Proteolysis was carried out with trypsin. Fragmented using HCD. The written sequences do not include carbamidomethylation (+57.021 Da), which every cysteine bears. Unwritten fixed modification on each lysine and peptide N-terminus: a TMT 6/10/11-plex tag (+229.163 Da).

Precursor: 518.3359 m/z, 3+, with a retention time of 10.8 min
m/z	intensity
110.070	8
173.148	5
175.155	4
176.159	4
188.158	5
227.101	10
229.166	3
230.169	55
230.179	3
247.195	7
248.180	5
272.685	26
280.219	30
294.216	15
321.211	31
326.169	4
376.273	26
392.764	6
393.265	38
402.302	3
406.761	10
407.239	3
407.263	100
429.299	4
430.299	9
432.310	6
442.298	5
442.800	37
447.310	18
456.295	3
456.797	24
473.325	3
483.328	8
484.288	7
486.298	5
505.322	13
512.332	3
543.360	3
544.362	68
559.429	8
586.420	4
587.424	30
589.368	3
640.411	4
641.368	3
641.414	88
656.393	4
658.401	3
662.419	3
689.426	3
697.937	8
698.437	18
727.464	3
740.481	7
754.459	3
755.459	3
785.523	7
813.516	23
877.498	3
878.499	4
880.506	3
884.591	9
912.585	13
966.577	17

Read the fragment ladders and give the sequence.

In neutral form, the 3+ precursor at m/z 518.3359 has a mass of 1551.986 Da.

y ions in order from the C-terminus, measured from water plus a proton (19.018):
y1 376.273: +357.255 = K(+229.16)
y2 447.310: +71.037 = A
y3 544.362: +97.052 = P
y4 641.414: +97.052 = P
y5 740.481: +99.067 = V
y7 966.577: +226.096 = a mass that would fit E + P
Taking the last y ion from MH+ leaves 586.42 = K(+229.16) with the terminal +229.16

The b series is read from the N-terminus and starts from a proton (1.007):
b1 587.424: +586.417 = K(+229.16) with the terminal +229.16
b3 813.516: +226.092 = a mass that would fit E + P
b4 912.585: +99.069 = V

Sequence with mass gaps: K<226.092>VPPAK.

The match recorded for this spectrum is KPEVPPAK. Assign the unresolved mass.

226.092 = PE (calculated 226.095)
The peptide's calculated mass is 1551.996 Da.

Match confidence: 99%
Ion assignments: 376.273 (y1), 447.310 (y2), 544.362 (y3), 272.685 (y3^2), 641.414 (y4), 321.211 (y4^2), 740.481 (y5), 966.577 (y7), 587.424 (b1), 294.216 (b1^2), 813.516 (b3), 407.263 (b3^2), 912.585 (b4), 456.797 (b4^2), 505.322 (b5^2), 589.368 (b7^2), 429.299 (y2-H2O), 559.429 (a1), 785.523 (a3), 884.591 (a4), 512.332 (p-H2O^3), 227.101 (internal PE), 326.169 (internal PEV), 230.169 (whole tag)